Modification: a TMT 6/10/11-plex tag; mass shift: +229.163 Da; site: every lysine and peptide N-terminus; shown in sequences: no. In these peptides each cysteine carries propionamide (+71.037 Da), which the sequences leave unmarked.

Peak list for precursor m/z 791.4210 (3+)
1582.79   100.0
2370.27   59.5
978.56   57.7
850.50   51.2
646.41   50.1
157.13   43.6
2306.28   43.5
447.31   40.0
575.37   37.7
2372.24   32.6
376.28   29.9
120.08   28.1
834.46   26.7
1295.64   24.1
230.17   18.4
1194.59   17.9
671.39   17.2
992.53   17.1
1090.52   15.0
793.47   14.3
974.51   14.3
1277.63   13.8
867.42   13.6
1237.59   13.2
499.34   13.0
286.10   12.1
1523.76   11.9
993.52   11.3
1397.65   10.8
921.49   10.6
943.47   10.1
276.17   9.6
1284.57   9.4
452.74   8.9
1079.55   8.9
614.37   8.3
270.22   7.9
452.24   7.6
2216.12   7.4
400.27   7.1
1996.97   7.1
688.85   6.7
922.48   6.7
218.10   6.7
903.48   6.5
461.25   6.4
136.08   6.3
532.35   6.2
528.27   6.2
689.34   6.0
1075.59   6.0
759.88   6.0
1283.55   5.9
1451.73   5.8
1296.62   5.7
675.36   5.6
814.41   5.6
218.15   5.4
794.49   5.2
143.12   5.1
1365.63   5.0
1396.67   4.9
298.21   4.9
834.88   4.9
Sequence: AVVN(deam)GYSASDTVGAGFAQAK
Confidence: very strong
Intensity explained: 52%
Taxon: Mus musculus
Order not fixed by the main ion series: A1-V2
Fragment assignments: 120.08 is imm. F; 136.08 is imm. Y; 230.17 is whole tag; 376.28 is y1; 400.27 is b2; 447.31 is y2; 499.34 is b3; 575.37 is y3; 614.37 is b4; 646.41 is y4; 671.39 is b5; 793.47 is y5; 834.46 is b6; 850.50 is y6; 903.48 is b7-H2O; 921.49 is b7; 974.51 is b8-H2O; 978.56 is y8; 992.53 is b8; 1079.55 is b9; 1194.59 is b10; 1277.63 is b11-H2O; 1295.64 is b11; 1451.73 is b13; 2372.24 is precursor

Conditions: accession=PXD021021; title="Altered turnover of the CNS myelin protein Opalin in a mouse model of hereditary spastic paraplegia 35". Source species: Mus musculus. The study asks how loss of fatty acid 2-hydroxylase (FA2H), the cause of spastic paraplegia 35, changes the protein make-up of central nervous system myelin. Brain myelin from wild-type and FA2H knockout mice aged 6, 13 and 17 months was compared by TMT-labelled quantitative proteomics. Sample details: material: brain myelin; mixed conditions: wild type and FA2H knockout at 6, 13 and 17 months. Enzyme: trypsin. Tandem mass spectra were obtained on LTQ Orbitrap Velos. Multiply charged fragments may be listed at their singly charged m/z, since the data were charge-deconvoluted.